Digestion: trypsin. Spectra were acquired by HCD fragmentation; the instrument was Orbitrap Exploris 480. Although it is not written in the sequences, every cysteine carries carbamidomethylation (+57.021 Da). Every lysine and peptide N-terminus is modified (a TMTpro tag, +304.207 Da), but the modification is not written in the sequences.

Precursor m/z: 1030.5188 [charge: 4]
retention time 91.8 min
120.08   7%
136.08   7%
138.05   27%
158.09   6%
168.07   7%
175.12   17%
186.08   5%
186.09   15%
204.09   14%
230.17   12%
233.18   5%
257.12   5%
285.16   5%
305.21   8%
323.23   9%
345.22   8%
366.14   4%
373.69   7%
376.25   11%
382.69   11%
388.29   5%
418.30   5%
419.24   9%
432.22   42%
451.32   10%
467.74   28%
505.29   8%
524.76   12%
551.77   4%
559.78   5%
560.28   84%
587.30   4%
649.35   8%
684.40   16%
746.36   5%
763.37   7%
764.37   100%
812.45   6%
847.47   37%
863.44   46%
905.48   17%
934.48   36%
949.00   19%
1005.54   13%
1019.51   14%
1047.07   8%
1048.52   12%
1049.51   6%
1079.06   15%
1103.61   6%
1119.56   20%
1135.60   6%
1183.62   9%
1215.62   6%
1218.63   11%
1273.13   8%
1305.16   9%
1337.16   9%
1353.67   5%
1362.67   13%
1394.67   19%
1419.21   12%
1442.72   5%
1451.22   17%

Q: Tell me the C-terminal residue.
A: Arginine, R.

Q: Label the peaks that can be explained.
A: 175.12 [y1]; 345.22 [y3]; 684.40 [y6]; 847.47 [y7]; 1019.51 [y9]; 812.45 [y12^2]; 905.48 [y14^2]; 949.00 [y15^2]; 1005.54 [y16^2]; 1079.06 [y17^2]; 1135.60 [y18^2]; 1215.62 [y19^2]; 1273.13 [y20^2]; 1337.16 [y22^2]; 1394.67 [y23^2]; 1451.22 [y24^2]; 376.25 [b1]; 505.29 [b2]; 649.35 [b4]; 764.37 [b5]; 863.44 [b6]; 934.48 [b7]; 1048.52 [b8]; 1119.56 [b9]; 1218.63 [b10]; 158.09 [y1-NH3]; 1047.07 [y17-CH4SO^2]; 1103.61 [y18-CH4SO^2]; 1183.62 [y19-CH4SO^2]; 1305.16 [y22-CH4SO^2]; 1362.67 [y23-CH4SO^2]; 1419.21 [y24-CH4SO^2]; 746.36 [b5-H2O]; 186.09 [AN internal]; 257.12 [ANA internal]; 285.16 [VAN internal]; 136.08 [Y immonium]; 305.21 [cleaved tag]

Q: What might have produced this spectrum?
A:
#1 AEGSDVANAVLDGADCIM[+15.9949]LSGETAKGDYPLEAVR (prob. 99%)

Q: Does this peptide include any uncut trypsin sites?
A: 1; cleavage was missed after K25.

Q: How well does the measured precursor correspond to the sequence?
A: We calculate m/z 1030.5181, so the error is +0.7 ppm.